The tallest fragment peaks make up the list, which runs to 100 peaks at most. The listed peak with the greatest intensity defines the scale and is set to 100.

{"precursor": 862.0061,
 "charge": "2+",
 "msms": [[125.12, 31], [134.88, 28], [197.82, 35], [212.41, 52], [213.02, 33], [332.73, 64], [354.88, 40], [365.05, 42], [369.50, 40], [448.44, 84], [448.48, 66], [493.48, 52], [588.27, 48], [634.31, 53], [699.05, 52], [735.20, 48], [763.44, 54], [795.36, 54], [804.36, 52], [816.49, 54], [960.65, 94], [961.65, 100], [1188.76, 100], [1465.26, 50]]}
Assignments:
m/z 960.65: y8
m/z 961.65: y8 13C
m/z 1188.76: y10
Possible identities:
- GYNSLEVFTILLLLK | 60%
Precursor neutral mass: 1721.998 Da

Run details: In terms of species, the sample is from Arabidopsis thaliana. Soluble leaf proteins immunoprecipitated with anti-YFP µMACS beads; TCA precipitation, microwave trypsin digestion, optional Phoenix cleanup; nanoAcquity C18 90-min gradient, Q Exactive DDA top12 HCD; MaxQuant. Cleavage enzyme: trypsin. The mass spectrometer was Q Exactive. These are deconvoluted peaks, so an ion of higher charge, the precursor included, can appear at its 1+ m/z.